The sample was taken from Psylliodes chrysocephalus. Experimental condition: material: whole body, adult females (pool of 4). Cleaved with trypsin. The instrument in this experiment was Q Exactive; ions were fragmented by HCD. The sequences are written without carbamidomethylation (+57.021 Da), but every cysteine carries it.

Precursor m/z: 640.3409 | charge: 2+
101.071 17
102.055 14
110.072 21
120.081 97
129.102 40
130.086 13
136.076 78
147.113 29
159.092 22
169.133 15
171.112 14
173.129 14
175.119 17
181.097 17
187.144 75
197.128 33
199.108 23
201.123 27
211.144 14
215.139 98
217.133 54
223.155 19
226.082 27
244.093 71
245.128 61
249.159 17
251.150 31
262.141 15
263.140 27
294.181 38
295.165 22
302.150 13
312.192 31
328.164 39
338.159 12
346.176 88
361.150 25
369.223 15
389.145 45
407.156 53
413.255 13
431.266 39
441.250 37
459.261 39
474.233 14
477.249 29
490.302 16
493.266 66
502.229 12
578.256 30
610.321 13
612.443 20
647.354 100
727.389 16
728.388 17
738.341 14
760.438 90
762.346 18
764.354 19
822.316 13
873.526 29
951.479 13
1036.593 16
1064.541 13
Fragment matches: {"y1 +K": 147.113, "y4 +GCL": 477.249, "y6 +GL": 647.354, "y7 +I": 760.438, "y8 +I": 873.526, "y9 +Y": 1036.593, "b2 +EN": 244.093, "b3 +Y": 407.156, "y1-H2O": 129.102, "y1-NH3": 130.086, "b2-H2O": 226.082, "b3-H2O": 389.145, "b4-H2O": 502.229, "a1": 102.055, "imm. Y": 136.076}
Peptide call: ENYIIGLGCLK
How sure: 99%
Modifications: only the fixed ones | Calculated monoisotopic mass: 1278.6642 Da | Mass error: +2.4 ppm | Matched intensity: 31% | Bonds covered: 6 of 10 | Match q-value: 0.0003 | Protein's organism: Psylliodes chrysocephalus | Order taken from the database: E1-N2, G6-L7, G8-L10